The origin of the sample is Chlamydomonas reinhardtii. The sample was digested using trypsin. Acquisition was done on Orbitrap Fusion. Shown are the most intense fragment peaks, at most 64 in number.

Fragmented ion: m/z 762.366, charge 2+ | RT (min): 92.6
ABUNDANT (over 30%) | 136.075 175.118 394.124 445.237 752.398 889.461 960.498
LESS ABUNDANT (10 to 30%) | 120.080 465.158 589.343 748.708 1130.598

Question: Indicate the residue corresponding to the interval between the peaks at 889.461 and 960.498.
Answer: Delta = 71.037; match: alanine (A) (residue mass 71.037).

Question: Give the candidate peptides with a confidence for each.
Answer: DDYAVAHYGFLPR
Assignment confidence: 99%

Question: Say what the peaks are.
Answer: imm F = 120.080, imm Y = 136.075, y(1) = 175.118, b(3) = 394.124, y(7)^2 = 445.237, b(4) = 465.158, y(5) = 589.343, y(6) = 752.398, y(7) = 889.461, y(8) = 960.498, y(10) = 1130.598

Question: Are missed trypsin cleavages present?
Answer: There are none.

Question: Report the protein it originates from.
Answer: Uncharacterized protein (CHLRE_12g503450v5, A8IJK6), residues 246 to 258.